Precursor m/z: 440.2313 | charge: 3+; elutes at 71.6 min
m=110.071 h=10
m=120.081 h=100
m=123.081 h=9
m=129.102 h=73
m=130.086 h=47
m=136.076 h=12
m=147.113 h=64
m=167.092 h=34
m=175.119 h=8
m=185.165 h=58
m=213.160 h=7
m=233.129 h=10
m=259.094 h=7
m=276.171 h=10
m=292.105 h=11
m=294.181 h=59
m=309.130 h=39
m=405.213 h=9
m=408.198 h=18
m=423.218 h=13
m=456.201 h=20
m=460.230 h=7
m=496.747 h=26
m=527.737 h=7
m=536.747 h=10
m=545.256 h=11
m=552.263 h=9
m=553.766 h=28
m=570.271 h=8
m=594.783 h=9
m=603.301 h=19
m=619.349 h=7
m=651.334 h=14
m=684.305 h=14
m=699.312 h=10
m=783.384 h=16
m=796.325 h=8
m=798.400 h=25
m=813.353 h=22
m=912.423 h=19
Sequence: LVNH[Carbamidomethyl]FVEEFK
Confidence: highly likely
Modified residues: carbamidomethylation on H4; Molecular formula: C62H91N15O17; Explained intensity: 76%; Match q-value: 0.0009; Observed mass: 1317.672 Da
Peak labels:
immonium H: 110.071
immonium F: 120.081
y1-H2O: 129.102
y1-NH3: 130.086
y1: 147.113
a2: 185.165
b2: 213.160
EE internal: 259.094
y2-H2O: 276.171
y2: 294.181
NH[Carbamidomethyl] internal: 309.130
y3-H2O: 405.213
VNH[Carbamidomethyl] internal: 408.198
y3: 423.218
NH[Carbamidomethyl]F internal: 456.201
y7^2: 496.747
y8-NH3^2: 545.256
y4: 552.263
y8^2: 553.766
y9-NH3^2: 594.783
y9^2: 603.301
y5: 651.334
y6: 798.400

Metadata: Proteolysis was carried out with trypsin. Tandem mass spectra were obtained by HCD.